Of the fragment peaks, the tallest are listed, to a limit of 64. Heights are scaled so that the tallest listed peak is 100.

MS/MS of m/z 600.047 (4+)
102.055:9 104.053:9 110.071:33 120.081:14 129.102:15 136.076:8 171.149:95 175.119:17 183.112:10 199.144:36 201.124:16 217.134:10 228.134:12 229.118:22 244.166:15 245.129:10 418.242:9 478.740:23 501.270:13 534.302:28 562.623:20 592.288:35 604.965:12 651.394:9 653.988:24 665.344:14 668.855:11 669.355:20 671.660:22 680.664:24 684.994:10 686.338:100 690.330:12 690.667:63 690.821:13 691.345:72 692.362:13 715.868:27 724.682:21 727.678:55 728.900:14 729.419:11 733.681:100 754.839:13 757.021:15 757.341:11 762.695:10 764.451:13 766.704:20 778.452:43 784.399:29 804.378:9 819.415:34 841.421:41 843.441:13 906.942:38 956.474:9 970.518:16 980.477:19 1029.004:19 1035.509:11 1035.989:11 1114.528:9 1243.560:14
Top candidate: VVEGPDDIRSMLEHQVC[+71.0371]GSVR (0.75)
Peak assignments: {"y1": 175.119, "y4": 418.242, "y5": 592.288, "y7": 819.415, "y8": 956.474, "y8²⁺": 478.740, "y14²⁺": 843.441, "y14³⁺": 562.623, "y17³⁺": 671.660, "y18³⁺": 690.667, "y19³⁺": 733.681, "y20³⁺": 766.704, "b2": 199.144, "a2": 171.149, "internal VE-CO": 201.124, "internal QV": 228.134, "internal VE": 229.118, "Imm-E": 102.055, "Imm-M": 104.053, "Imm-H": 110.071}

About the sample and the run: Derived from Akkermansia muciniphila ATCC BAA-835. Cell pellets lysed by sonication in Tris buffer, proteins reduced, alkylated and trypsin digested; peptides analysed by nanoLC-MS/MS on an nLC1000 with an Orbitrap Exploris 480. Conditions of this sample: strain: MucT (ATCC BAA-835); material: cells; medium: basal medium; treatment: vehicle control; time: 21 h. Peptides were generated by digestion with trypsin. Mass spectrometer: Orbitrap Exploris 480. Fragmentation method: HCD.